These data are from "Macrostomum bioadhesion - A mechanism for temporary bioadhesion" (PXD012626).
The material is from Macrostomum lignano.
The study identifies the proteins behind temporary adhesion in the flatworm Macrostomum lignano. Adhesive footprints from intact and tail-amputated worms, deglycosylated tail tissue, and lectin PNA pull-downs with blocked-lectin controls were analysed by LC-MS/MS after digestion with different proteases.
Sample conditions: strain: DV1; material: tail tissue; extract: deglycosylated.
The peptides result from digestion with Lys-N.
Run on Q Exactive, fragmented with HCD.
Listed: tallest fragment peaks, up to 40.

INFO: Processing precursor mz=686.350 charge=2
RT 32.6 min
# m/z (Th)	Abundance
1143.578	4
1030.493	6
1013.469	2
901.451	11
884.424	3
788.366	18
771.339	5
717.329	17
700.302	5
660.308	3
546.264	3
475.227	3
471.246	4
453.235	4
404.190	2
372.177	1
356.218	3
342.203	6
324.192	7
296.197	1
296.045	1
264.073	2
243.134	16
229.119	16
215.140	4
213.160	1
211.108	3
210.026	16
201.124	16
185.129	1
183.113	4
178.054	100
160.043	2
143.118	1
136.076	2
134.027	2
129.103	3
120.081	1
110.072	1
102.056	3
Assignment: EVLELAGNAARDN
Chance of being right: 99%
PTMs: none
Matched intensity: 55%
Order taken from the database: E1-V2, R11-N13
Peak assignments: 102.06 (a_1) | 185.13 (internal-LA) | 201.12 (a_2) | 211.11 (b_2-H2O) | 213.16 (internal-VL) | 215.14 (internal-LE-CO) | 229.12 (b_2) | 243.13 (internal-LE) | 324.19 (b_3-H2O) | 342.20 (b_3) | 356.22 (internal-LEL) | 404.19 (y_3) | 453.24 (b_4-H2O) | 471.25 (b_4) | 475.23 (y_4) | 546.26 (y_5) | 660.31 (y_6) | 700.30 (y_7-NH3) | 717.33 (y_7) | 771.34 (y_8-NH3) | 788.37 (y_8) | 884.42 (y_9-NH3) | 901.45 (y_9) | 1013.47 (y_10-NH3) | 1030.49 (y_10) | 1143.58 (y_11)